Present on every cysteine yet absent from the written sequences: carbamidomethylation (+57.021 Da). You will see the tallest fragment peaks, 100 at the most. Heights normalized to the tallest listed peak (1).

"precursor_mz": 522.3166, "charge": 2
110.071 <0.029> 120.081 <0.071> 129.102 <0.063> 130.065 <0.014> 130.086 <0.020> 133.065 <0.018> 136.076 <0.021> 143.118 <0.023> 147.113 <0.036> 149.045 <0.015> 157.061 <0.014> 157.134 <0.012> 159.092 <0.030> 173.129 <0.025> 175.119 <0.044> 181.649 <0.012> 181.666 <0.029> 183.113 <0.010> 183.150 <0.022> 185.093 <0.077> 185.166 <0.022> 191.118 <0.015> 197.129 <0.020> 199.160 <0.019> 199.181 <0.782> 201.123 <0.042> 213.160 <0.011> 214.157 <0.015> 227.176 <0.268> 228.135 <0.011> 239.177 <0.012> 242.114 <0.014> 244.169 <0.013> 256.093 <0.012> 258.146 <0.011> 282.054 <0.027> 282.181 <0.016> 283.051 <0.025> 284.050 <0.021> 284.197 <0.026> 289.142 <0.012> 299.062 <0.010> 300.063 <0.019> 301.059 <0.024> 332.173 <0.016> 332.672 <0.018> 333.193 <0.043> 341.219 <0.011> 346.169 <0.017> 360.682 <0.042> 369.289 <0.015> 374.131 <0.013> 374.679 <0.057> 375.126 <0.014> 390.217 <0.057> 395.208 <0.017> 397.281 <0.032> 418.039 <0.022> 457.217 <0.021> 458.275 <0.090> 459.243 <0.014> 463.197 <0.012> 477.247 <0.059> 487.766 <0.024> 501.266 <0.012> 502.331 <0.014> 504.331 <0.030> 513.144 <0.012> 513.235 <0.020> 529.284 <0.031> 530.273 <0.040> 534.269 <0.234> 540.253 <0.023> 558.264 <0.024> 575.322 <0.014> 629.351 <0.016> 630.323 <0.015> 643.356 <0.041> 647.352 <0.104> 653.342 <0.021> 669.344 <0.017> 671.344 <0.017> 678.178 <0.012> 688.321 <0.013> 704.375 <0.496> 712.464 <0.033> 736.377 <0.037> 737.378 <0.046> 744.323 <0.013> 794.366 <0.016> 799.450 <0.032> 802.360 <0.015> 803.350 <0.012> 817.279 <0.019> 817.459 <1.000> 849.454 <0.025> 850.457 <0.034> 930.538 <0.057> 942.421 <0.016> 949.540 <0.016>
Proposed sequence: LILGIGSGWK - very strong
Mods: none
Chemical formula: C50H82N12O12
Calculated mass: 1042.6175 Da
Error: +1.1 ppm
Matched intensity: 65%
Cleavages seen: 9 of 9
Protein's organism: Mycobacterium tuberculosis
Order not shown by the fragments: none
Assigned peaks:
  129.10 y1-H2O
  130.09 y1-NH3
  147.11 y1
  159.09 immonium W
  199.18 a2
  227.18 b2
  228.14 internal-GIG
  258.15 internal-IGS
  284.20 internal-ILG
  333.19 y2
  341.22 internal-LGIG
  369.29 a4
  390.22 y3
  397.28 b4
  477.25 y4
  534.27 y5
  630.32 y6-NH3
  647.35 y6
  704.38 y7
  799.45 y8-H2O
  817.46 y8
  930.54 y9

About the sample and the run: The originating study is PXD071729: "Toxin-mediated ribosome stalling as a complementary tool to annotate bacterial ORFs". The sample is from Mycobacterium tuberculosis H37Rv. Protein digestion was performed with trypsin. MS used: Orbitrap Eclipse.